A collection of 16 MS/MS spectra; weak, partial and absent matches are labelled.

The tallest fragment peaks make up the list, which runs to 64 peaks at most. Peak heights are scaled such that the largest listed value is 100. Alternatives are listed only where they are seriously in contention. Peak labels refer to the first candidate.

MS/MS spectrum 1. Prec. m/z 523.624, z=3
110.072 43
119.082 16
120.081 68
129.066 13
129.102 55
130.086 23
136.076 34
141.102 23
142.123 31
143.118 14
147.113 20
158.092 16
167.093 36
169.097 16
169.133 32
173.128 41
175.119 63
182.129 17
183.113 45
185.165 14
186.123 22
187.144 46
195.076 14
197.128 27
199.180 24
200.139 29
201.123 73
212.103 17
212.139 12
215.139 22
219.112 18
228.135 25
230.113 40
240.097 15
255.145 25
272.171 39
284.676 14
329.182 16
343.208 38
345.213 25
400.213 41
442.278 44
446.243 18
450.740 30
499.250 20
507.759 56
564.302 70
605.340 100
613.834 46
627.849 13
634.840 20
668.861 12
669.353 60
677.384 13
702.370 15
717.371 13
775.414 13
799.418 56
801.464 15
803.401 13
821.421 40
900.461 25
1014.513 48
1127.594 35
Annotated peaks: 175.119 y1 +R; 272.171 y2 +P; 343.208 y3 +A; 442.278 y4 +V; 605.340 y5 +Y; 799.418 y6 +H(+57.02); 400.213 y6++; 900.461 y7 +T; 450.740 y7++; 1014.513 y8 +N; 507.759 y8++; 215.139 b2 +LT; 1127.594 b9; 564.302 b9++; 613.834 b10++ +V; 158.092 y1-NH3; 255.145 y2-NH3; 499.250 y8-NH3++; 668.861 y11-H2O++; 669.353 y11-NH3++; 197.128 b2-H2O; 187.144 a2; 141.102 internal AP-CO; 169.097 internal AP; 200.139 internal QV-CO; 212.103 internal TQ-H2O; 228.135 internal QV; 230.113 internal TQ; 329.182 internal TQV; 110.072 immonium H; 136.076 immonium Y
Candidate: LTQVLNTH(+57.02)YVAPR (confidence 90%)
Observed mass: 1567.850 Da

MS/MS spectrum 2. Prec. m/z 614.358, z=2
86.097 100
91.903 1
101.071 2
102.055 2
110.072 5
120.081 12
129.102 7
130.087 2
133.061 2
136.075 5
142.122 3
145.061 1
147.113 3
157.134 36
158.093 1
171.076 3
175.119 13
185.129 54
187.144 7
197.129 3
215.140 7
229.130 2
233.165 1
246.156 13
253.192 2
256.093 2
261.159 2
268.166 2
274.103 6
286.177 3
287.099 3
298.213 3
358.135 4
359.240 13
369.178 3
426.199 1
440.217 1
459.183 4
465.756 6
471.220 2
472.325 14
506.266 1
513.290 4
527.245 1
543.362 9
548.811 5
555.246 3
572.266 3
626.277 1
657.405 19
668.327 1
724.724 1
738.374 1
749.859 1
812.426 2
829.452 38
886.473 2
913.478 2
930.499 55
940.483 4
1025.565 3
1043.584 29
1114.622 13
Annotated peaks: 175.119 y1 +R; 246.156 y2 +A; 359.240 y3 +I; 472.325 y4 +L; 543.362 y5 +A; 657.405 y6 +N; 829.452 y7 +D(+57.02); 930.499 y8 +T; 465.756 y8++; 1043.584 y9 +L; 1114.622 y10 +A; 185.129 b2 +IA; 298.213 b3 +L; 158.093 y1-NH3; 229.130 y2-NH3; 812.426 y7-NH3; 913.478 y8-NH3; 1025.565 y9-H2O; 513.290 y9-H2O++; 548.811 y10-H2O++; 668.327 b6-NH3; 738.374 b7-H2O; 157.134 a2; 187.144 internal LT-CO; 197.129 internal LT-H2O; 215.140 internal LT; 256.093 internal TD(+57.02)-H2O; 268.166 internal ALT-H2O; 274.103 internal TD(+57.02); 286.177 internal ALT; 287.099 internal D(+57.02)N; 358.135 internal D(+57.02)NA; 459.183 internal TD(+57.02)NA; 471.220 internal D(+57.02)NAL; 86.097 immonium L/I
Candidate: IALTD(+57.02)NALIAR (confidence 90%)
Observed mass: 1226.701 Da

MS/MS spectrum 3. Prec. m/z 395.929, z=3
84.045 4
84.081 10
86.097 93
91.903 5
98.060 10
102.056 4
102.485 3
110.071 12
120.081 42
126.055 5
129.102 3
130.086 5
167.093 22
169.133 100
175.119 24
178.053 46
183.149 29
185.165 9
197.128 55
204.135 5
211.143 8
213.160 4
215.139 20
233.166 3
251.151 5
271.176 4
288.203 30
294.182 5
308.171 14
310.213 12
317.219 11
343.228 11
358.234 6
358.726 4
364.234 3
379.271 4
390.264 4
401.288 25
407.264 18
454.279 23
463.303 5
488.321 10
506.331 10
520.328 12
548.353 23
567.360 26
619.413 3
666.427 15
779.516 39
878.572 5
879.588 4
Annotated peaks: 204.135 y1 +K(+57.02); 317.219 y2 +L; 454.279 y3 +H; 567.360 y4 +L; 666.427 y5 +V; 779.516 y6 +L; 390.264 y6++; 878.572 y7 +V; 488.321 y8++ +P; 358.234 y9+++ +P; 211.143 b2 +LP; 407.264 b4 +PV; 619.413 b6 +LV; 183.149 a2; 379.271 a4; 294.182 internal PPV; 310.213 internal PVL; 364.234 internal LHL; 463.303 internal LVLH; 506.331 internal PPVLV; 86.097 immonium L/I; 110.071 immonium H
Candidate: LPPVLVLHLK(+57.02) (confidence 35%); or LPPVLVLH(+57.02)LK (confidence 25%); or another sequence or form (confidence 40%)
Observed mass: 1184.765 Da

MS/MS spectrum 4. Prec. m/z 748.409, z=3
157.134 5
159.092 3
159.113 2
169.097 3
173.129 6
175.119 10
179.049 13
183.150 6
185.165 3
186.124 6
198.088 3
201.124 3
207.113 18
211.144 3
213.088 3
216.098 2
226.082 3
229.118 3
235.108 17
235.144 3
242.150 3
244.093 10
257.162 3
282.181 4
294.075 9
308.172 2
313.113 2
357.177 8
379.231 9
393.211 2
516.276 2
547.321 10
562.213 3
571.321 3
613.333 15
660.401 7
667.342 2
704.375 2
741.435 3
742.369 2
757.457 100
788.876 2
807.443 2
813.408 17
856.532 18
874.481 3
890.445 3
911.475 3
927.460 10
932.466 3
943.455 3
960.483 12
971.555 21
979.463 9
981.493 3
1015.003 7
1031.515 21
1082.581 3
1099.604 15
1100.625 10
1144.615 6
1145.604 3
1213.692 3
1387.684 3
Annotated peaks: 175.119 y1 +R; 547.321 y5; 660.401 y6 +L; 757.457 y7 +P; 379.231 y7++; 856.532 y8 +V; 971.555 y9 +D; 1099.604 y10 +Q; 613.333 b5; 742.369 b6 +E; 813.408 b7 +A; 960.483 b8 +F; 1031.515 b9 +A; 1144.615 b10 +L; 1387.684 b12 +QD; 257.162 y2-NH3; 1082.581 y10-NH3; 807.443 y15-NH3++; 282.181 b2-NH3; 943.455 b8-NH3; 927.460 b17-NH3++; 173.129 internal LS-CO; 183.150 internal PL-CO; 201.124 internal LS; 211.144 internal PL; 216.098 internal QD-CO; 242.150 internal LQ; 244.093 internal QD; 357.177 internal LQD
Candidate: (+57.02)-IKAQDEAFALQDVPLSSVVR (confidence 45%); or IK(+57.02)AQDEAFALQDVPLSSVVR (confidence 20%); or another sequence or form (confidence 35%)
Observed mass: 2242.205 Da

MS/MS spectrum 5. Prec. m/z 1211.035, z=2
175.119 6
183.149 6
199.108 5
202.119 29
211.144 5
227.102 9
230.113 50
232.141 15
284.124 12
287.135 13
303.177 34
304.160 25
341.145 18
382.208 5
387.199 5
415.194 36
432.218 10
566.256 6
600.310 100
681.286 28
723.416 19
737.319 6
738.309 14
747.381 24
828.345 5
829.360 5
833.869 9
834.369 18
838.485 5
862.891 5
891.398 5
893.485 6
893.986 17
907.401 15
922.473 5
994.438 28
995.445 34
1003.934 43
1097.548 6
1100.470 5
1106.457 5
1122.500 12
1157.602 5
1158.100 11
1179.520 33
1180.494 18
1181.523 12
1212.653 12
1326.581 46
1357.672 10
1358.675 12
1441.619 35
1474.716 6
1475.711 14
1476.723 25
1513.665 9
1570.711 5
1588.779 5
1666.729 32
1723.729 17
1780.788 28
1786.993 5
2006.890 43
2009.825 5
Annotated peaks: 175.119 y1 +R; 232.141 y2 +G; 303.177 y3 +A; 432.218 y4 +E; 600.310 y6 +PA; 747.381 y7 +F; 907.401 y8 +C(+57.02); 994.438 y9 +S; 1122.500 y10 +Q; 1179.520 y11 +G; 1326.581 y12 +F; 1441.619 y13 +D; 1666.729 y16 +PGA; 833.869 y16++; 1780.788 y18 +GG; 1003.934 y20++ +PE; 230.113 b2 +(+57.02)-TA; 287.135 b3 +G; 415.194 b4 +Q; 681.286 b7-NH3; 737.319 b8-H2O; 738.309 b8-NH3; 834.369 b9-H2O; 891.398 b10-H2O; 202.119 a2; 387.199 a4; 199.108 internal PE-CO; 227.102 internal PE; 284.124 internal PEG; 341.145 internal PEGG; 995.445 y9 M+1
Candidate: (+57.02)-TAGQPEGGPGADFGQSC(+57.02)FPAEAGR (confidence 65%); or another sequence or form (confidence 35%)
Observed mass: 2420.055 Da

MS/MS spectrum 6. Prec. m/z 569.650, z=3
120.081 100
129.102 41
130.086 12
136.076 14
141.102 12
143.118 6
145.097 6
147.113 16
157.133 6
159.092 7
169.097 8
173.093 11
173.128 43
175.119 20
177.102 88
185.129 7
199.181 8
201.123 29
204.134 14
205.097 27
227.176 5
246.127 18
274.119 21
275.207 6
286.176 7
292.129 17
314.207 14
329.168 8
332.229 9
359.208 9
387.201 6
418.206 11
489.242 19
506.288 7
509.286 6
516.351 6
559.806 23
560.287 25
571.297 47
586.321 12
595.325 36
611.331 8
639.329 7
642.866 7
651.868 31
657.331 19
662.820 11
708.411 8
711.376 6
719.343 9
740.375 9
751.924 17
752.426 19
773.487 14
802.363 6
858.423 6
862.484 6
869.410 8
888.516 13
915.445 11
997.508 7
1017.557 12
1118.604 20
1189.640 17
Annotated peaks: 147.113 y1 +K; 332.229 y2 +K(+57.02); 516.351 y4 +AL; 773.487 y6 +KE; 888.516 y7 +D; 1017.557 y8 +E; 509.286 y8++; 1118.604 y9 +T; 559.806 y9++; 1189.640 y10 +A; 595.325 y10++; 651.868 y11++ +L; 708.411 y12++ +L; 751.924 y13++ +S; 205.097 b2 +GF; 292.129 b3 +S; 129.102 y1-H2O; 130.086 y1-NH3; 586.321 y10-H2O++; 642.866 y11-H2O++; 274.119 b3-H2O; 387.201 b4-H2O; 177.102 a2; 145.097 internal AT-CO; 157.133 internal LA-CO; 173.093 internal AT; 173.128 internal SL-CO; 185.129 internal LA; 199.181 internal LL-CO; 201.123 internal SL; 227.176 internal LL; 286.176 internal LAT; 314.207 internal SLL; 120.081 immonium F; 752.426 y13++ M+1
Candidate: GFSLLATEDKEALK(+57.02)K (confidence 70%); or another sequence or form (confidence 30%)
Observed mass: 1705.928 Da

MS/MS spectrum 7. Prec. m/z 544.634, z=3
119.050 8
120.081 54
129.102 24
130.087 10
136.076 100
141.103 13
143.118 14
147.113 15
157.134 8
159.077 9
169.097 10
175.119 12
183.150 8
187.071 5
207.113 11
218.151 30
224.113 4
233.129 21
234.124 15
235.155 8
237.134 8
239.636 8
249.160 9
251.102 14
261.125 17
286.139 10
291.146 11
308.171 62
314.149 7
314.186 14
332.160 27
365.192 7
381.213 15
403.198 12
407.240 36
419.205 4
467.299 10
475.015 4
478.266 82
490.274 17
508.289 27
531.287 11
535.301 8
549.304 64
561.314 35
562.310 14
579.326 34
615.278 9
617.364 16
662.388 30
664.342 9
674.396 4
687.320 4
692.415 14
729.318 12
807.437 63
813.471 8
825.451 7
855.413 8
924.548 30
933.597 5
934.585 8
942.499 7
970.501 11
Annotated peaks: 147.113 y1 +K; 218.151 y2 +A; 381.213 y3 +Y; 478.266 y4 +P; 239.636 y4++; 549.304 y5 +A; 662.388 y6 +L; 825.451 y7 +Y; 308.171 b2 +(+57.02)-LH; 407.240 b3 +V; 508.289 b4 +T; 579.326 b5 +A; 692.415 b6 +L; 807.437 b7 +D; 970.501 b8 +Y; 129.102 y1-H2O; 130.087 y1-NH3; 490.274 b4-H2O; 561.314 b5-H2O; 674.396 b6-H2O; 143.118 a1; 942.499 a8; 141.103 internal AP-CO; 169.097 internal AP; 233.129 internal PY-CO; 237.134 internal HV; 261.125 internal PY; 332.160 internal APY; 403.198 internal APYA; 136.076 immonium Y
Candidate: (+57.02)-LHVTALDYLAPYAK (confidence 45%); or LH(+57.02)VTALDYLAPYAK (confidence 25%); or another sequence or form (confidence 30%)
Observed mass: 1630.880 Da

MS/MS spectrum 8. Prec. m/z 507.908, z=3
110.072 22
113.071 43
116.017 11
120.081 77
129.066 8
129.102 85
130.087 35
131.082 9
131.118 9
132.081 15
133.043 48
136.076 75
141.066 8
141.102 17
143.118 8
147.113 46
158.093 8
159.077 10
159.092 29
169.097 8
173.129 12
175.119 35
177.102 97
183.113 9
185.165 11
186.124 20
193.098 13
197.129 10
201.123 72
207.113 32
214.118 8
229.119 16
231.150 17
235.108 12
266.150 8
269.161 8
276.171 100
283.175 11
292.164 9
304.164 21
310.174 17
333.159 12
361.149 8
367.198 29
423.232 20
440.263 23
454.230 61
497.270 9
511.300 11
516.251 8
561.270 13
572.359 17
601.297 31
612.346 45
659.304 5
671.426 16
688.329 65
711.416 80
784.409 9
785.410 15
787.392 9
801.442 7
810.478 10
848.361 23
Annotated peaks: 147.113 y1 +K; 310.174 y2 +Y; 367.198 y3 +G; 454.230 y4 +S; 601.297 y5 +F; 688.329 y6 +S; 848.361 y7 +C(+57.02); 333.159 b2 +(+57.02)-M(+15.99)K; 561.270 b4 +VE; 129.102 y1-H2O; 130.087 y1-NH3; 292.164 y2-H2O; 269.161 b2-CH4SO; 497.270 b4-CH4SO; 120.081 immonium F; 133.043 immonium C(cam); 136.076 immonium Y
Candidate: (+57.02)-M(+15.99)KVELC(+57.02)SFSGYK (confidence 50%); or M(+15.99)K(+57.02)VELC(+57.02)SFSGYK (confidence 25%); or another sequence or form (confidence 25%)
Observed mass: 1520.702 Da

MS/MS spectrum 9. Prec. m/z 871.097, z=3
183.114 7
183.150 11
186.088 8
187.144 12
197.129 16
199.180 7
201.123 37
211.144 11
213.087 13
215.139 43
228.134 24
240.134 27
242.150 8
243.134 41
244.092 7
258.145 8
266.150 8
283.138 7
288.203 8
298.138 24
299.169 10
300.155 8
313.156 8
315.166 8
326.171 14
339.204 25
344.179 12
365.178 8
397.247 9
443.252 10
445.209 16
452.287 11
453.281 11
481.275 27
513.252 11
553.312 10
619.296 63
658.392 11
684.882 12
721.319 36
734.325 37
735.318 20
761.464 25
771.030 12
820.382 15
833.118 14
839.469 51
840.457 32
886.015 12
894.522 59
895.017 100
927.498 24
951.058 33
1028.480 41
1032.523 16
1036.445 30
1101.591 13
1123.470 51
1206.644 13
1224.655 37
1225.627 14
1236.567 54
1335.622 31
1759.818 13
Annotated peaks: 619.296 y5; 734.325 y6 +N(+0.98); 1036.445 y9 +SSQ; 1123.470 y10 +S; 1236.567 y11 +L; 1335.622 y12 +V; 1028.480 y18++; 243.134 b2 +IE; 344.179 b3 +T; 443.252 b4 +V; 326.171 b3-H2O; 215.139 a2; 298.138 internal PAE; 445.209 internal PAEF; 721.319 internal PAEFFE
Candidate: IETVLPAEFFEVLSSSQN(+0.98)GSYHR (confidence 90%)
Observed mass: 2610.269 Da

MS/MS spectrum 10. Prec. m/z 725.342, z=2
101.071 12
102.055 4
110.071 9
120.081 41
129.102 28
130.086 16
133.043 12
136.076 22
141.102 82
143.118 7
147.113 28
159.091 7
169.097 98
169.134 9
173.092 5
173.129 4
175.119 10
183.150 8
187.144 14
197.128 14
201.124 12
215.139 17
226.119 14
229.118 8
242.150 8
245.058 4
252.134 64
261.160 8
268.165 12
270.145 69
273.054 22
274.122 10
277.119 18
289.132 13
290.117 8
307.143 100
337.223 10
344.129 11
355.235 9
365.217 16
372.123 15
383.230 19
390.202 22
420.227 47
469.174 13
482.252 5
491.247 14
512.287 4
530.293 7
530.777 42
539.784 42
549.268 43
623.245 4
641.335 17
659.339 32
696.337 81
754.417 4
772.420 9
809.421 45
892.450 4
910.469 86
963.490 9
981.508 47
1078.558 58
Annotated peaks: 147.113 y1 +K; 307.143 y2 +C(+57.02); 420.227 y3 +I; 549.268 y4 +E; 696.337 y5 +F; 809.421 y6 +L; 910.469 y7 +T; 981.508 y8 +A; 1078.558 y9 +P; 539.784 y9++; 273.054 b2 +C(+39.99)E; 372.123 b3 +V; 469.174 b4 +P; 129.102 y1-H2O; 130.086 y1-NH3; 289.132 y2-H2O; 290.117 y2-NH3; 963.490 y8-H2O; 482.252 y8-H2O++; 530.777 y9-H2O++; 623.245 b6-H2O; 245.058 a2; 344.129 a3; 141.102 internal PA-CO; 169.097 internal PA; 169.134 internal VP-CO; 173.092 internal AT; 187.144 internal TL-CO; 197.128 internal VP; 201.124 internal EV-CO; 215.139 internal TL; 229.118 internal EV; 252.134 internal PAT-H2O; 261.160 internal LF; 268.165 internal VPA; 270.145 internal PAT; 274.122 internal IC(+57.02); 277.119 internal FE; 383.230 internal PATL; 390.202 internal LFE; 491.247 internal TLFE; 530.293 internal PATLF; 659.339 internal PATLFE; 102.055 immonium E; 120.081 immonium F; 133.043 immonium C(cam)
Candidate: C(+39.99)EVPATLFEIC(+57.02)K (confidence 75%); or another sequence or form (confidence 25%)
Observed mass: 1448.669 Da

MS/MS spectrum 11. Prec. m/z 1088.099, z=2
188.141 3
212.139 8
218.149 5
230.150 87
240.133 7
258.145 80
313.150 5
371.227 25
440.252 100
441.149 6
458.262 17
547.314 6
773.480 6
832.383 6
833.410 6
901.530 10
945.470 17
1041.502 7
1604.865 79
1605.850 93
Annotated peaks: 218.149 y2 +AK; 547.314 y5 +SEI; 773.480 y7 +LL; 901.530 y8 +Q; 1604.865 y14; 258.145 b2 +(+57.02)-SL; 371.227 b3 +L; 458.262 b4 +S; 240.133 b2-H2O; 440.252 b4-H2O; 230.150 a2; 313.150 internal PNT
Candidate: (+57.02)-SLLSIPNTDYIQLLSEIAK (confidence 40%); or another sequence or form (confidence 60%)
Observed mass: 2174.183 Da

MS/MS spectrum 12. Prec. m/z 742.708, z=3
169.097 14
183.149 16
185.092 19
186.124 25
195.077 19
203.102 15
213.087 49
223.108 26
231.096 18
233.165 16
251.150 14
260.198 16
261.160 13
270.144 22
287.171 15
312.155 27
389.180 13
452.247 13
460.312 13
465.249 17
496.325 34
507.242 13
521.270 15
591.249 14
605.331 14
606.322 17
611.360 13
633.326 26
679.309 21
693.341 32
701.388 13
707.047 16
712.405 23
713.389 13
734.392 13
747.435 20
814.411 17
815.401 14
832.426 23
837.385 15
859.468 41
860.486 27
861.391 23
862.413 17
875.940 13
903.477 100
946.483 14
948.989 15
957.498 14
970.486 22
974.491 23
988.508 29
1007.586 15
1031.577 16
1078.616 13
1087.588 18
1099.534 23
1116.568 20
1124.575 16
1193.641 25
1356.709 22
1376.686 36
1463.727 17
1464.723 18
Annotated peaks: 496.325 y4; 611.360 y5 +D; 712.405 y6 +T; 859.468 y7 +F; 988.508 y8 +E; 1116.568 y9 +Q; 1376.686 y11 +PY; 1463.727 y12 +S; 948.989 y15++ +FTK(+57.02); 231.096 b2 +ET; 970.486 y8-H2O; 1099.534 y9-NH3; 213.087 b2-H2O; 312.155 b3-H2O; 832.426 b7-H2O; 465.249 b8-H2O++; 203.102 a2; 389.180 internal PYQ; 521.270 internal FTK(+57.02)S; 1464.723 y12 M+1
Candidate: ETVFTK(+57.02)SPYQEFTDHLVK (confidence 70%); or another sequence or form (confidence 30%)
Observed mass: 2225.102 Da

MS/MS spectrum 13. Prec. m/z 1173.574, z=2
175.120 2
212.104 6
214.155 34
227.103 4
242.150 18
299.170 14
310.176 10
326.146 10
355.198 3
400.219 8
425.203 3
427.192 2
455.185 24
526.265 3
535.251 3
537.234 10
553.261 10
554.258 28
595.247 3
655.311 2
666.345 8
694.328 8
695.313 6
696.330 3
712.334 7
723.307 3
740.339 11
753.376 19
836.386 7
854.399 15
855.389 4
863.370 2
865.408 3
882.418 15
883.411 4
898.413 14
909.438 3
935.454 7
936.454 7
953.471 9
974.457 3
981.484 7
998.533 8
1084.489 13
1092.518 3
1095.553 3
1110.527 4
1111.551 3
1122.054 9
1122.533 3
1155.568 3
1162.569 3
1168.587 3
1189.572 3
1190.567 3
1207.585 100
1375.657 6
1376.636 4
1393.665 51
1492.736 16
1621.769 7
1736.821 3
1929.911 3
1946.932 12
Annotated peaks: 310.176 y2 +YK; 425.203 y3 +D; 553.261 y4 +Q; 666.345 y5 +L; 753.376 y6 +S; 882.418 y7 +E; 981.484 y8 +V; 1110.527 y9 +E; 1207.585 y10 +P; 1393.665 y11 +W; 1492.736 y12 +V; 1621.769 y13 +E; 1946.932 y16 +PNN; 242.150 b2 +(+57.02)-AL; 299.170 b3 +G; 400.219 b4 +T; 854.399 b8; 953.471 b9 +V; 535.251 y4-H2O; 1092.518 y9-H2O; 1189.572 y10-H2O; 1190.567 y10-NH3; 1375.657 y11-H2O; 1376.636 y11-NH3; 836.386 b8-H2O; 935.454 b9-H2O; 1122.533 b10-NH3; 214.155 a2; 212.104 internal PN; 227.103 internal PE; 326.146 internal PNN; 427.192 internal TPNN; 455.185 internal PNNE; 554.258 internal PNNEV; 740.339 internal PNNEVW; 936.454 b9-H2O M+1
Candidate: (+57.02)-ALGTPNNEVWPEVESLQDYK (confidence 70%); or another sequence or form (confidence 30%)
Observed mass: 2345.133 Da

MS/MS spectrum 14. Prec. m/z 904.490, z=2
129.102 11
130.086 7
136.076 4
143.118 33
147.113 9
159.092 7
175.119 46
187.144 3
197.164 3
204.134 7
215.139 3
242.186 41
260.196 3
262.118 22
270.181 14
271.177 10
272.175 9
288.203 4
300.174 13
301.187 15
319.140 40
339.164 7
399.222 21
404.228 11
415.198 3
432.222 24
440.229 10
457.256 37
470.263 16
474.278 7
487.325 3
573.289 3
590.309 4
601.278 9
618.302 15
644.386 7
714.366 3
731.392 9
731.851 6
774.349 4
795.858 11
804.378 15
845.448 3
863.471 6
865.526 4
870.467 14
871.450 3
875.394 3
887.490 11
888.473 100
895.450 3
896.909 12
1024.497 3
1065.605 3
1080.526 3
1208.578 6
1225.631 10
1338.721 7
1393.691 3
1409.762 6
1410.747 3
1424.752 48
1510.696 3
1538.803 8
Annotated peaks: 147.113 y1 +K; 260.196 y2 +I; 487.325 y4 +NL; 865.526 y7 +HQI; 1065.605 y9 +AE; 1225.631 y10 +C(+57.02); 1338.721 y11 +L; 1409.762 y12 +A; 1538.803 y13 +E; 270.181 b2 +(+57.02)-LV; 399.222 b3 +E; 470.263 b4 +A; 1080.526 b9; 1208.578 b10 +Q; 129.102 y1-H2O; 130.086 y1-NH3; 143.118 a1; 242.186 a2
Candidate: (+57.02)-LVEALC(+57.02)AEHQINLIK (confidence 70%); or another sequence or form (confidence 30%)
Observed mass: 1806.965 Da

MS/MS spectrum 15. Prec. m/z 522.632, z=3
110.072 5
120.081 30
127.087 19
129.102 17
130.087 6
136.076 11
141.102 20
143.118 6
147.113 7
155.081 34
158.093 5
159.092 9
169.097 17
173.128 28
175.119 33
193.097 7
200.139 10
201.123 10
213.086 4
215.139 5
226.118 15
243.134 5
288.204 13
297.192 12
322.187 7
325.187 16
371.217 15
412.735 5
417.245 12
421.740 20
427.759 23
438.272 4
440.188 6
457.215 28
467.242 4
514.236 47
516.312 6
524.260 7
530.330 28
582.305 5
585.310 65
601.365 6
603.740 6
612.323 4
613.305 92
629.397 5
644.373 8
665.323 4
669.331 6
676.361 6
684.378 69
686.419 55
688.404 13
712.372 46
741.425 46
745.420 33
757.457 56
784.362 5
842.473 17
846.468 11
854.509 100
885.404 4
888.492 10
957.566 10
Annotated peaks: 175.119 y1 +R; 417.245 y3 +LE; 530.330 y4 +I; 629.397 y5 +V; 686.419 y6 +G; 757.457 y7 +A; 854.509 y8 +P; 427.759 y8++; 457.215 b5; 514.236 b6 +G; 613.305 b7 +V; 712.372 b8 +V; 158.093 y1-NH3; 440.188 b5-NH3; 585.310 a7; 684.378 a8; 141.102 internal PA-CO; 169.097 internal PA; 215.139 internal LE-CO; 226.118 internal PAG; 243.134 internal LE; 325.187 internal VPAG; 438.272 internal PAGVI
Candidate: RGAGN(+0.98)GVVPAGVILER (confidence 90%)
Observed mass: 1564.874 Da

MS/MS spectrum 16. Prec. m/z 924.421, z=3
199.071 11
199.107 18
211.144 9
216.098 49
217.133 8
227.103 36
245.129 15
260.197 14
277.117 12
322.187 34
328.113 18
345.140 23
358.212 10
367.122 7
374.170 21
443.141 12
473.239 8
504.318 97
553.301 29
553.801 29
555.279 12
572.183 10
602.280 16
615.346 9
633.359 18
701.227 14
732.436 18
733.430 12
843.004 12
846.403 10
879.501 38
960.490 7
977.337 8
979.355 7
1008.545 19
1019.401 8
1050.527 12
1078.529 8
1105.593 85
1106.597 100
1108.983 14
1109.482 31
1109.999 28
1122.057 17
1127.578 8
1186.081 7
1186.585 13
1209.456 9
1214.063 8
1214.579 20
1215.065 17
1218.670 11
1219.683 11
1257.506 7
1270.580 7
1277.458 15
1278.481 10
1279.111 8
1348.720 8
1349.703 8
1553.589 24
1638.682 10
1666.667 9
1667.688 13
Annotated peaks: 260.197 y2 +LK; 504.318 y4 +PF; 633.359 y5 +E; 732.436 y6 +V; 879.501 y7 +F; 1008.545 y8 +E; 1105.593 y9 +P; 553.301 y9++; 1218.670 y10 +L; 1108.983 y18++; 1214.063 y20++ +PL; 216.098 b2 +SQ; 345.140 b3 +E; 555.279 b5 +PL; 1019.401 b9; 1277.458 b11 +EE; 1553.589 b13 +FE; 1666.667 b14 +L; 615.346 y5-H2O; 358.212 y6-NH3++; 199.071 b2-NH3; 328.113 b3-NH3; 1638.682 a14; 199.107 internal EP-CO; 211.144 internal PL; 217.133 internal PF-CO; 227.103 internal EP; 245.129 internal PF; 277.117 internal EF; 374.170 internal PEF; 473.239 internal PEFV; 602.280 internal PEFVE; 553.801 y9++ M+1; 1106.597 y9 M+1; 1109.482 y18++ M+1; 1219.683 y10 M+1
Candidate: SQEPLPDDDEEFELPEFVEPFLK with a sodium ion in place of a proton (+21.982 Da) (unlocalised) (confidence 90%)
Observed mass: 2770.241 Da

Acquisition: Origin (species): Homo sapiens. Experimental condition: strain: HEK293T; material: cells; treatment: paclitaxel (mitotic arrest); time: mitosis; medium: DMEM with 10% fetal bovine serum; extract: anti-FLAG immunoprecipitation, in-gel digest. Digestion of the proteins employed trypsin. Instrument: Q Exactive HF; fragmentation: HCD.